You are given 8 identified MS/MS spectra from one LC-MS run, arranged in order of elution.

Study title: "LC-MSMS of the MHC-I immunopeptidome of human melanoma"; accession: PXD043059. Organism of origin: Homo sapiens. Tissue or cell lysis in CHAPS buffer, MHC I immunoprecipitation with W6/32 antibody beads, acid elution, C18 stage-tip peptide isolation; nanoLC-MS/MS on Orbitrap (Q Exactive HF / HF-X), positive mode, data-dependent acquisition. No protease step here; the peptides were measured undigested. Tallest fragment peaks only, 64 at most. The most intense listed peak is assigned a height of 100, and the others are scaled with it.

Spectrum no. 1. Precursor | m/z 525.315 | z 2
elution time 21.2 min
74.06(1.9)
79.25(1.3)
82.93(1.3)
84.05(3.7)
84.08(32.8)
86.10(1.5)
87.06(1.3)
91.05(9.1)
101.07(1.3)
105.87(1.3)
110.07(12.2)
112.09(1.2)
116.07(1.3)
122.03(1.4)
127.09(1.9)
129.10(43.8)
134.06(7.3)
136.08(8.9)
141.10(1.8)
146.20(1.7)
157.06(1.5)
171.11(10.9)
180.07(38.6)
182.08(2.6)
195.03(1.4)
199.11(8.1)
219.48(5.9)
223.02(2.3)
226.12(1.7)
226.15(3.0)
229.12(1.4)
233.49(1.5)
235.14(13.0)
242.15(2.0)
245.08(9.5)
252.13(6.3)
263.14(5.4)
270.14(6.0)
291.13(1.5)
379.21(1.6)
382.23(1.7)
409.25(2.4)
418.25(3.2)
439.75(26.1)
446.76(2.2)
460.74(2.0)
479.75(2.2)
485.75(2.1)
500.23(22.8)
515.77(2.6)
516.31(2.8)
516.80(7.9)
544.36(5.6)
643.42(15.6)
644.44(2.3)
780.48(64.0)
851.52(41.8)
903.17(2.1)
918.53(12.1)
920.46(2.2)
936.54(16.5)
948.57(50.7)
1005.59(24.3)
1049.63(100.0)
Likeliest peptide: TPAHVRKQL 0.99
Theoretical neutral mass: 1048.6142 Da | Order not shown by the fragments: R6-Q8
Fragment ions:
74.06(1.9) a(1)
79.25(1.3) ?
82.93(1.3) ?
84.05(3.7) imm(Q-17)
84.08(32.8) imm(K-17)
86.10(1.5) imm(L/I)
87.06(1.3) ?
91.05(9.1) ?
101.07(1.3) imm(Q)
105.87(1.3) ?
110.07(12.2) imm(H)
112.09(1.2) imm(R-17)
116.07(1.3) ?
122.03(1.4) ?
127.09(1.9) ?
129.10(43.8) ?
134.06(7.3) ?
136.08(8.9) ?
141.10(1.8) ?
146.20(1.7) ?
157.06(1.5) ?
171.11(10.9) a(2)
180.07(38.6) ?
182.08(2.6) ?
195.03(1.4) ?
199.11(8.1) b(2)
219.48(5.9) ?
223.02(2.3) ?
226.12(1.7) ?
226.15(3.0) ?
229.12(1.4) ?
233.49(1.5) ?
235.14(13.0) ?
242.15(2.0) a(3)
245.08(9.5) ?
252.13(6.3) b(3)-18
263.14(5.4) ?
270.14(6.0) b(3)
291.13(1.5) ?
379.21(1.6) ?
382.23(1.7) y(6)-17(2+)
409.25(2.4) ?
418.25(3.2) ?
439.75(26.1) ?
446.76(2.2) ?
460.74(2.0) ?
479.75(2.2) ?
485.75(2.1) ?
500.23(22.8) ?
515.77(2.6) ?
516.31(2.8) precursor-18(2+)
516.80(7.9) precursor-17(2+)
544.36(5.6) y(4)
643.42(15.6) y(5)
644.44(2.3) ?
780.48(64.0) y(6)
851.52(41.8) y(7)
903.17(2.1) ?
918.53(12.1) b(8)
920.46(2.2) ?
936.54(16.5) ?
948.57(50.7) y(8)
1005.59(24.3) ?
1049.63(100.0) precursor

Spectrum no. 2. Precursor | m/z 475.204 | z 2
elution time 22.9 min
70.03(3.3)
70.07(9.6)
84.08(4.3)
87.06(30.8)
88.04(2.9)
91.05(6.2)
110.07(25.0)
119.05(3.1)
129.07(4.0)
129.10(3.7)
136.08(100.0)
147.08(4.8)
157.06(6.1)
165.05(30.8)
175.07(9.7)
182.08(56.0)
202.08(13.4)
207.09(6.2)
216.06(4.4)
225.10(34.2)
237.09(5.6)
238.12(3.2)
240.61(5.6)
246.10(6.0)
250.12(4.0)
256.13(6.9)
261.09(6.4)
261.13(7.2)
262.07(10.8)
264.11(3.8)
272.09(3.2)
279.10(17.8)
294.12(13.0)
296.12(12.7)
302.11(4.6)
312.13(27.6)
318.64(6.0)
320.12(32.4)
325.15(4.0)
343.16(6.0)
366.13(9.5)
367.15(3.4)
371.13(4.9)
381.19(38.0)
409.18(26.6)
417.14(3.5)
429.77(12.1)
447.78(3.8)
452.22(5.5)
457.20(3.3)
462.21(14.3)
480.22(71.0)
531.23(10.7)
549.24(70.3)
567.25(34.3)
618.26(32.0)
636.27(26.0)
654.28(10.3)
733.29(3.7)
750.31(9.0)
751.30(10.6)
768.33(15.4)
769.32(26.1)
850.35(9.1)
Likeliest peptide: HSSPASSNY 0.99
Theoretical neutral mass: 948.3937 Da | Order not shown by the fragments: H1-S2
Fragment ions:
70.03(3.3) ?
70.07(9.6) imm(P)
84.08(4.3) ?
87.06(30.8) imm(N)
88.04(2.9) ?
91.05(6.2) ?
110.07(25.0) imm(H)
119.05(3.1) ?
129.07(4.0) ?
129.10(3.7) ?
136.08(100.0) imm(Y)
147.08(4.8) internal SS-28
157.06(6.1) internal SS-18
165.05(30.8) ?
175.07(9.7) internal SS
182.08(56.0) y(1)
202.08(13.4) internal SN
207.09(6.2) b(2)-18
216.06(4.4) ?
225.10(34.2) b(2)
237.09(5.6) ?
238.12(3.2) internal SPA-18
240.61(5.6) b(5)(2+)
246.10(6.0) ?
250.12(4.0) ?
256.13(6.9) internal SPA
261.09(6.4) ?
261.13(7.2) ?
262.07(10.8) ?
264.11(3.8) ?
272.09(3.2) ?
279.10(17.8) y(2)-17
294.12(13.0) b(3)-18
296.12(12.7) y(2)
302.11(4.6) ?
312.13(27.6) b(3)
318.64(6.0) b(7)-18(2+)
320.12(32.4) ?
325.15(4.0) ?
343.16(6.0) internal SSPA
366.13(9.5) y(3)-17
367.15(3.4) ?
371.13(4.9) ?
381.19(38.0) a(4)
409.18(26.6) b(4)
417.14(3.5) ?
429.77(12.1) ?
447.78(3.8) ?
452.22(5.5) a(5)
457.20(3.3) ?
462.21(14.3) b(5)-18
480.22(71.0) b(5)
531.23(10.7) ?
549.24(70.3) b(6)-18
567.25(34.3) b(6)
618.26(32.0) ?
636.27(26.0) b(7)-18
654.28(10.3) b(7)
733.29(3.7) ?
750.31(9.0) b(8)-18
751.30(10.6) b(8)-17
768.33(15.4) b(8)
769.32(26.1) ?
850.35(9.1) ?

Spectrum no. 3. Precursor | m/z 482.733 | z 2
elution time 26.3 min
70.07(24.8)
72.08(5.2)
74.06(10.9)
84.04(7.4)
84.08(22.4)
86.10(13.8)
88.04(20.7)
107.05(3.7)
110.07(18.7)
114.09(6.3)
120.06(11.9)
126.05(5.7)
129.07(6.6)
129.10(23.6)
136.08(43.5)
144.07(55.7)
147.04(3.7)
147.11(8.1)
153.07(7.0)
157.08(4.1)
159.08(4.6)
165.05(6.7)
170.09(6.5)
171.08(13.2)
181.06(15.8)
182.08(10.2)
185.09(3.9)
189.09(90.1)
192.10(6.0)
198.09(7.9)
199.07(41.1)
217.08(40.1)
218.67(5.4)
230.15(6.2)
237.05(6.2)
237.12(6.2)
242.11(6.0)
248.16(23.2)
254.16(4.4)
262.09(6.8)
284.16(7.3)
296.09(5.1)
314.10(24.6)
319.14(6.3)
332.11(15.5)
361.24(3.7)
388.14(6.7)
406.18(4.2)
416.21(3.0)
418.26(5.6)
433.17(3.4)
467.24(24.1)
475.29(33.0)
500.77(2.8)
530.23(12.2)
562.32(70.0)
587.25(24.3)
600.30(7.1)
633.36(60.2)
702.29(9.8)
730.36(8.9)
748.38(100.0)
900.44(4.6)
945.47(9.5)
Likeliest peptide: DTDASGGLTK 0.99
Theoretical neutral mass: 963.4509 Da | Order not shown by the fragments: D1-T2
Fragment ions:
70.07(24.8) ?
72.08(5.2) ?
74.06(10.9) imm(T)
84.04(7.4) ?
84.08(22.4) imm(K-17)
86.10(13.8) imm(L/I)
88.04(20.7) a(1)
107.05(3.7) ?
110.07(18.7) ?
114.09(6.3) ?
120.06(11.9) ?
126.05(5.7) ?
129.07(6.6) ?
129.10(23.6) y(1)-18
136.08(43.5) ?
144.07(55.7) ?
147.04(3.7) ?
147.11(8.1) y(1)
153.07(7.0) ?
157.08(4.1) ?
159.08(4.6) internal AS
165.05(6.7) ?
170.09(6.5) ?
171.08(13.2) ?
181.06(15.8) ?
182.08(10.2) ?
185.09(3.9) ?
189.09(90.1) a(2)
192.10(6.0) ?
198.09(7.9) ?
199.07(41.1) b(2)-18
217.08(40.1) b(2)
218.67(5.4) ?
230.15(6.2) y(2)-18
237.05(6.2) ?
237.12(6.2) ?
242.11(6.0) ?
248.16(23.2) y(2)
254.16(4.4) ?
262.09(6.8) ?
284.16(7.3) ?
296.09(5.1) ?
314.10(24.6) b(3)-18
319.14(6.3) ?
332.11(15.5) b(3)
361.24(3.7) y(3)
388.14(6.7) ?
406.18(4.2) ?
416.21(3.0) y(9)-18(2+)
418.26(5.6) y(4)
433.17(3.4) ?
467.24(24.1) ?
475.29(33.0) y(5)
500.77(2.8) ?
530.23(12.2) ?
562.32(70.0) y(6)
587.25(24.3) ?
600.30(7.1) ?
633.36(60.2) y(7)
702.29(9.8) ?
730.36(8.9) y(8)-18
748.38(100.0) y(8)
900.44(4.6) ?
945.47(9.5) ?

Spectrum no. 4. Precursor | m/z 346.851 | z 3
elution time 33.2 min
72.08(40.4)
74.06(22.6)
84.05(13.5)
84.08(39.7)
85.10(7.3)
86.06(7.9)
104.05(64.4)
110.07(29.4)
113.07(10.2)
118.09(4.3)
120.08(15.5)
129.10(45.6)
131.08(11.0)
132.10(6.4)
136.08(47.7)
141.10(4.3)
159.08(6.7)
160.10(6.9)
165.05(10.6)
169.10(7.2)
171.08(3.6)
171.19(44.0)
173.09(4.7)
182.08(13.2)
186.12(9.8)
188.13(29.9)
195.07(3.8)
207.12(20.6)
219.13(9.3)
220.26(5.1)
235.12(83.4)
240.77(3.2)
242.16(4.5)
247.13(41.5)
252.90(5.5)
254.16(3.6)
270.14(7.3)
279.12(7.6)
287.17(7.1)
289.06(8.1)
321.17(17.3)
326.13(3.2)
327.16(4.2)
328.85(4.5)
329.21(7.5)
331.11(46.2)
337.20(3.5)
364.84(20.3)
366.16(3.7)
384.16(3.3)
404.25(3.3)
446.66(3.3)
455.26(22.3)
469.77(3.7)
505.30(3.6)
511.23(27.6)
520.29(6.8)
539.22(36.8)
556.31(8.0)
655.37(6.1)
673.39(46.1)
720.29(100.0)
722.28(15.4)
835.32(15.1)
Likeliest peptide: MPHPATGKTV 0.99
Theoretical neutral mass: 1037.5328 Da | Order not shown by the fragments: M1-H3, P4-A5, G7-K8
Fragment ions:
72.08(40.4) imm(V)
74.06(22.6) imm(T)
84.05(13.5) ?
84.08(39.7) imm(K-17)
85.10(7.3) ?
86.06(7.9) ?
104.05(64.4) imm(M)
110.07(29.4) imm(H)
113.07(10.2) ?
118.09(4.3) y(1)
120.08(15.5) ?
129.10(45.6) ?
131.08(11.0) ?
132.10(6.4) ?
136.08(47.7) ?
141.10(4.3) ?
159.08(6.7) ?
160.10(6.9) ?
165.05(10.6) ?
169.10(7.2) ?
171.08(3.6) ?
171.19(44.0) ?
173.09(4.7) ?
182.08(13.2) ?
186.12(9.8) ?
188.13(29.9) ?
195.07(3.8) ?
207.12(20.6) ?
219.13(9.3) y(2)
220.26(5.1) ?
235.12(83.4) ?
240.77(3.2) ?
242.16(4.5) ?
247.13(41.5) ?
252.90(5.5) ?
254.16(3.6) ?
270.14(7.3) ?
279.12(7.6) ?
287.17(7.1) ?
289.06(8.1) ?
321.17(17.3) ?
326.13(3.2) ?
327.16(4.2) ?
328.85(4.5) ?
329.21(7.5) ?
331.11(46.2) ?
337.20(3.5) y(7)(2+)
364.84(20.3) ?
366.16(3.7) b(3)
384.16(3.3) ?
404.25(3.3) y(4)
446.66(3.3) ?
455.26(22.3) ?
469.77(3.7) ?
505.30(3.6) y(5)
511.23(27.6) ?
520.29(6.8) ?
539.22(36.8) ?
556.31(8.0) ?
655.37(6.1) y(7)-18
673.39(46.1) y(7)
720.29(100.0) ?
722.28(15.4) ?
835.32(15.1) ?

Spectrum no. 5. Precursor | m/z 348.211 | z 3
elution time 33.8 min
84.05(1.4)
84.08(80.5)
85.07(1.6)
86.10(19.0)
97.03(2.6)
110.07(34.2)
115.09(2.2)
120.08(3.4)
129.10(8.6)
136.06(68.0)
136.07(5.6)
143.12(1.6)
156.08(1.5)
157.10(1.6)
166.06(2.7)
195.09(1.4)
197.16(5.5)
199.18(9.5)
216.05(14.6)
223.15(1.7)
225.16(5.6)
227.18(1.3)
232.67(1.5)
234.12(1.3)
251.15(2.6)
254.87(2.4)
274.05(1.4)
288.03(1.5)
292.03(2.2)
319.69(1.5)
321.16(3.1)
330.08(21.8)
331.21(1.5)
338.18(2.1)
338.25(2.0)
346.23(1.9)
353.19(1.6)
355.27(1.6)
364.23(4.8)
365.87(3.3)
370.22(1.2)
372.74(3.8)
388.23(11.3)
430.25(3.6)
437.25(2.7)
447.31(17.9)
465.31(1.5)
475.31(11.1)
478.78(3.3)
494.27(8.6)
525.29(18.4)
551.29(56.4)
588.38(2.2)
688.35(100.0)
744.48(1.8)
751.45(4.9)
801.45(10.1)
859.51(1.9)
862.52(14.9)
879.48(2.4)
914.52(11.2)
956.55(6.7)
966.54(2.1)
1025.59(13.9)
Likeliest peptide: KLIHGGVRY 0.99
Theoretical neutral mass: 1041.6083 Da | Order not shown by the fragments: R8-Y9
Fragment ions:
84.05(1.4) ?
84.08(80.5) imm(K-17)
85.07(1.6) ?
86.10(19.0) imm(L/I)
97.03(2.6) ?
110.07(34.2) imm(H)
115.09(2.2) ?
120.08(3.4) ?
129.10(8.6) internal GV-28
136.06(68.0) ?
136.07(5.6) imm(Y)
143.12(1.6) ?
156.08(1.5) ?
157.10(1.6) internal GV
166.06(2.7) ?
195.09(1.4) internal HG
197.16(5.5) ?
199.18(9.5) internal LI-28
216.05(14.6) ?
223.15(1.7) internal IH-28
225.16(5.6) b(2)-17
227.18(1.3) internal LI
232.67(1.5) ?
234.12(1.3) ?
251.15(2.6) internal IH
254.87(2.4) ?
274.05(1.4) ?
288.03(1.5) ?
292.03(2.2) ?
319.69(1.5) ?
321.16(3.1) y(2)-17
330.08(21.8) ?
331.21(1.5) ?
338.18(2.1) y(2)
338.25(2.0) b(3)-17
346.23(1.9) ?
353.19(1.6) ?
355.27(1.6) b(3)
364.23(4.8) internal LIH
365.87(3.3) ?
370.22(1.2) internal GGVR
372.74(3.8) ?
388.23(11.3) ?
430.25(3.6) ?
437.25(2.7) y(3)
447.31(17.9) ?
465.31(1.5) ?
475.31(11.1) b(4)-17
478.78(3.3) ?
494.27(8.6) y(4)
525.29(18.4) ?
551.29(56.4) y(5)
588.38(2.2) ?
688.35(100.0) y(6)
744.48(1.8) ?
751.45(4.9) ?
801.45(10.1) y(7)
859.51(1.9) ?
862.52(14.9) ?
879.48(2.4) ?
914.52(11.2) y(8)
956.55(6.7) ?
966.54(2.1) ?
1025.59(13.9) ?

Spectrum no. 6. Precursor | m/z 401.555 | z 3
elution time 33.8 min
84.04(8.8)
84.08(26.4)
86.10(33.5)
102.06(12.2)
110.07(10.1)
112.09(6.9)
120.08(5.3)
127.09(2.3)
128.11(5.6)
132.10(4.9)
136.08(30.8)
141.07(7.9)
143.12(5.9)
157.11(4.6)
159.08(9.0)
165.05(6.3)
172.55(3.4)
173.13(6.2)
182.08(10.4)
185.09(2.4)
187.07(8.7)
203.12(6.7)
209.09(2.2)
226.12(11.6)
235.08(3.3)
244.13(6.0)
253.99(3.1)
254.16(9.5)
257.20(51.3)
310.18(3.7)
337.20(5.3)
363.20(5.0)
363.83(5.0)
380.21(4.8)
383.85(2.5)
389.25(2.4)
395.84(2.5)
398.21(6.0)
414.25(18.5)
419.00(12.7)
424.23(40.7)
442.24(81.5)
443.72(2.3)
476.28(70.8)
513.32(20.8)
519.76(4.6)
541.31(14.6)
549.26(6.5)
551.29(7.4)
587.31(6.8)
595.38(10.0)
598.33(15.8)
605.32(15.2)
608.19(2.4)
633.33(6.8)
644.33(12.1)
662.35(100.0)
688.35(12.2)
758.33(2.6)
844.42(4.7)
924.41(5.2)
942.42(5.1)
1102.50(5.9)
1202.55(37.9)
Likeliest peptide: RPTSVGESRTL 0.99
Theoretical neutral mass: 1201.6415 Da | Order not shown by the fragments: R1-P2, T3-S4, R9-T10
Fragment ions:
84.04(8.8) imm(E-18)
84.08(26.4) ?
86.10(33.5) imm(L/I)
102.06(12.2) imm(E)
110.07(10.1) ?
112.09(6.9) imm(R-17)
120.08(5.3) ?
127.09(2.3) ?
128.11(5.6) ?
132.10(4.9) y(1)
136.08(30.8) ?
141.07(7.9) ?
143.12(5.9) ?
157.11(4.6) ?
159.08(9.0) internal GE-28
165.05(6.3) ?
172.55(3.4) ?
173.13(6.2) ?
182.08(10.4) ?
185.09(2.4) ?
187.07(8.7) internal GE
203.12(6.7) ?
209.09(2.2) ?
226.12(11.6) internal SVG-18
235.08(3.3) ?
244.13(6.0) internal SVG
253.99(3.1) ?
254.16(9.5) b(2)
257.20(51.3) ?
310.18(3.7) ?
337.20(5.3) b(3)-18
363.20(5.0) ?
363.83(5.0) ?
380.21(4.8) ?
383.85(2.5) ?
389.25(2.4) y(3)
395.84(2.5) ?
398.21(6.0) ?
414.25(18.5) a(4)
419.00(12.7) ?
424.23(40.7) b(4)-18
442.24(81.5) b(4)
443.72(2.3) ?
476.28(70.8) y(4)
513.32(20.8) a(5)
519.76(4.6) ?
541.31(14.6) b(5)
549.26(6.5) ?
551.29(7.4) ?
587.31(6.8) y(5)-18
595.38(10.0) ?
598.33(15.8) b(6)
605.32(15.2) y(5)
608.19(2.4) ?
633.33(6.8) ?
644.33(12.1) y(6)-18
662.35(100.0) y(6)
688.35(12.2) ?
758.33(2.6) ?
844.42(4.7) ?
924.41(5.2) ?
942.42(5.1) ?
1102.50(5.9) ?
1202.55(37.9) ?

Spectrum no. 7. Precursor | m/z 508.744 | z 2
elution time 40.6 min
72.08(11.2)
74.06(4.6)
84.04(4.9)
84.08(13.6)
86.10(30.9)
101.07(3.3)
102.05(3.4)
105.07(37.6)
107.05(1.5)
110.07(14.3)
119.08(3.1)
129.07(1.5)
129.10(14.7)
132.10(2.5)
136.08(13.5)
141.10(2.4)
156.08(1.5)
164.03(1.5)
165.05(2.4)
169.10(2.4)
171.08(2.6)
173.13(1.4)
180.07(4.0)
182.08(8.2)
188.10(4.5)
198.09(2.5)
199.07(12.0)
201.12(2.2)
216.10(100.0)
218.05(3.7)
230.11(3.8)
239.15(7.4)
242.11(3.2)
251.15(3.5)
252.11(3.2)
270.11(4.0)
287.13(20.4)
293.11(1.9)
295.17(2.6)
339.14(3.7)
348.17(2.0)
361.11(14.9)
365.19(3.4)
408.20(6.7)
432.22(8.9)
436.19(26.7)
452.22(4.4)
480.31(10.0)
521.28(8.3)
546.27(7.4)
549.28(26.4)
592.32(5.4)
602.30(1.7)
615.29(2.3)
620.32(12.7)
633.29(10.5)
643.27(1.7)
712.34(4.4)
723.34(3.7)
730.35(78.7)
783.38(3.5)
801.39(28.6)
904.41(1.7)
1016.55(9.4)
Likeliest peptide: SQAPSGGHLY 0.99
Theoretical neutral mass: 1015.4723 Da | Order not shown by the fragments: S1-Q2
Fragment ions:
72.08(11.2) ?
74.06(4.6) ?
84.04(4.9) imm(Q-17)
84.08(13.6) ?
86.10(30.9) imm(L/I)
101.07(3.3) imm(Q)
102.05(3.4) ?
105.07(37.6) ?
107.05(1.5) ?
110.07(14.3) imm(H)
119.08(3.1) ?
129.07(1.5) ?
129.10(14.7) ?
132.10(2.5) ?
136.08(13.5) imm(Y)
141.10(2.4) internal AP-28
156.08(1.5) ?
164.03(1.5) ?
165.05(2.4) ?
169.10(2.4) internal AP
171.08(2.6) ?
173.13(1.4) ?
180.07(4.0) ?
182.08(8.2) y(1)
188.10(4.5) a(2)
198.09(2.5) b(2)-18
199.07(12.0) b(2)-17
201.12(2.2) ?
216.10(100.0) b(2)
218.05(3.7) ?
230.11(3.8) ?
239.15(7.4) ?
242.11(3.2) internal PSG
251.15(3.5) internal HL
252.11(3.2) internal GGH
270.11(4.0) b(3)-17
287.13(20.4) b(3)
293.11(1.9) ?
295.17(2.6) y(2)
339.14(3.7) internal SGGH
348.17(2.0) ?
361.11(14.9) ?
365.19(3.4) internal GGHL
408.20(6.7) ?
432.22(8.9) y(3)
436.19(26.7) internal PSGGH
452.22(4.4) ?
480.31(10.0) ?
521.28(8.3) ?
546.27(7.4) y(5)
549.28(26.4) internal PSGGHL
592.32(5.4) ?
602.30(1.7) ?
615.29(2.3) y(6)-18
620.32(12.7) ?
633.29(10.5) y(6)
643.27(1.7) ?
712.34(4.4) y(7)-18
723.34(3.7) ?
730.35(78.7) y(7)
783.38(3.5) y(8)-18
801.39(28.6) y(8)
904.41(1.7) ?
1016.55(9.4) ?

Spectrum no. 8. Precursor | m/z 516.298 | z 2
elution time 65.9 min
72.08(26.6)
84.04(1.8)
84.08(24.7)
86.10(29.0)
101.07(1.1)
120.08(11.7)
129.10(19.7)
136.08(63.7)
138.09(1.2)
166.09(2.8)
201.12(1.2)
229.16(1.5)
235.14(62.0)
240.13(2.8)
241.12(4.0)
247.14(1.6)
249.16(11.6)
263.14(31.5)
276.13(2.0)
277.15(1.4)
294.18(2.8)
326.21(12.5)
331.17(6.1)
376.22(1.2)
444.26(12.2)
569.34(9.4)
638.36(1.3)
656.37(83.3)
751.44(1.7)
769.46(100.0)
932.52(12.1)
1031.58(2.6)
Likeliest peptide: VYISSRPPL 0.99
Theoretical neutral mass: 1030.5811 Da | Order not shown by the fragments: S5-R6, P8-L9
Fragment ions:
72.08(26.6) imm(V)
84.04(1.8) ?
84.08(24.7) ?
86.10(29.0) imm(L/I)
101.07(1.1) ?
120.08(11.7) ?
129.10(19.7) ?
136.08(63.7) imm(Y)
138.09(1.2) ?
166.09(2.8) ?
201.12(1.2) internal IS
229.16(1.5) y(2)
235.14(62.0) a(2)
240.13(2.8) ?
241.12(4.0) ?
247.14(1.6) ?
249.16(11.6) internal YI-28
263.14(31.5) b(2)
276.13(2.0) ?
277.15(1.4) internal YI
294.18(2.8) ?
326.21(12.5) y(3)
331.17(6.1) internal SSR
376.22(1.2) b(3)
444.26(12.2) internal ISSR
569.34(9.4) y(5)
638.36(1.3) y(6)-18
656.37(83.3) y(6)
751.44(1.7) y(7)-18
769.46(100.0) y(7)
932.52(12.1) y(8)
1031.58(2.6) ?